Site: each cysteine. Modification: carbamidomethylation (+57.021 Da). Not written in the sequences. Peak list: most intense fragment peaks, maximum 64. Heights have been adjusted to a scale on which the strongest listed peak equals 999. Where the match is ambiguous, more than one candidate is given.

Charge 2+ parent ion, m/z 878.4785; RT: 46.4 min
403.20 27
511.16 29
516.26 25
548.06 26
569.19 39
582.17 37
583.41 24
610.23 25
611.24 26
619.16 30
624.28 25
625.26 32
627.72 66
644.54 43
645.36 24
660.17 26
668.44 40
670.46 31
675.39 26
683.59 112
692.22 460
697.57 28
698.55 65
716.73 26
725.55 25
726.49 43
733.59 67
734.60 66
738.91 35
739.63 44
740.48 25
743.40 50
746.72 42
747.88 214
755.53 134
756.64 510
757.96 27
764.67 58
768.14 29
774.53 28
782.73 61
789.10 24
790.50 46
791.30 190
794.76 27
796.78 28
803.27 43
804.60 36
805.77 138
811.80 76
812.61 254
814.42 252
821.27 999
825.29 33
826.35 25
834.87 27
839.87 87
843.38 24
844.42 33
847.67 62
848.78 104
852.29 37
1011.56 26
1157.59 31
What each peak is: y_3+ at 403.20, y_4+ at 516.26, y_5+ at 644.54, y_6+ at 743.40, y_11++ at 692.22, y_12++ at 756.64, y_13++ at 821.27, b_4+ at 511.16, b_5+ at 582.17, b_12++ at 755.53, y_6-H2O+ at 725.55, y_6-NH3+ at 726.49, y_5+ 13C at 645.36
Possible peptides:
* DEEHAFRKVKLRVE: very strong, 99%
PTMs: none | Chemical formula: C77H126N24O23 | Monoisotopic mass: 1754.9428 Da | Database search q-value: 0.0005 | Precursor neutral mass: 1754.942 Da | Order not shown by the fragments: F6-K8, V13-E14

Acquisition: organism=Schizosaccharomyces pombe OY26. Sample details: strain: oy26; material: whole cell lysate; extract: in-gel digest with AspN. Digestion of the proteins employed Asp-N. Instrument: LTQ Orbitrap Elite; fragmentation: CID. Fragment masses are of low resolution, good to about 0.5 m/z.